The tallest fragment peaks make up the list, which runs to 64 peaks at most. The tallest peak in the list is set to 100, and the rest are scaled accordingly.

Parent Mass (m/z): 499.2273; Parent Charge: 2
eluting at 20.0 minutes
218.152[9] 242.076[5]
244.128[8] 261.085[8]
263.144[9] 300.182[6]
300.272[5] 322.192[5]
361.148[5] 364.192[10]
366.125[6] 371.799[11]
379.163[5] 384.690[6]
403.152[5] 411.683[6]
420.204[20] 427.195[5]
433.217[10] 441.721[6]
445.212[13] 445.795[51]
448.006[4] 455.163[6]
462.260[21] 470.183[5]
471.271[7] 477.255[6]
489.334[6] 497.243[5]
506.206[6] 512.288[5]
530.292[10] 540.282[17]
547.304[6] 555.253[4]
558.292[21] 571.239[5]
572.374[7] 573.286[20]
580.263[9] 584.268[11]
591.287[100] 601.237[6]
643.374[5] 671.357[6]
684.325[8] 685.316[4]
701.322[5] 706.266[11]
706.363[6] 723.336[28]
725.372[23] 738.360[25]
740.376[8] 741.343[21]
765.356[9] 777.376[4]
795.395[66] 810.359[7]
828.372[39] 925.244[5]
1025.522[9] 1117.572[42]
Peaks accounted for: 462.26 y4; 591.29 y5; 738.36 y6; 795.40 y7; 441.72 y8++; 244.13 y2-H2O; 573.29 y5-H2O; 777.38 y7-H2O; 242.08 b3-H2O
Ranked matches:
1. DSGFEVTDK, probability 0.99
Mods: none; Elemental formula: C42H64N10O18; Calculated mass: 996.4400 Da; Intensity explained: 31%; Bonds covered: 5 of 8; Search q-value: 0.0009; Precursor neutral mass: 996.440 Da

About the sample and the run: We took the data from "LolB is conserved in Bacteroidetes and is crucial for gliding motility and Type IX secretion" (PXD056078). Sample species: Flavobacterium johnsoniae. The peptides result from digestion with trypsin. Acquisition was done on timsTOF Pro.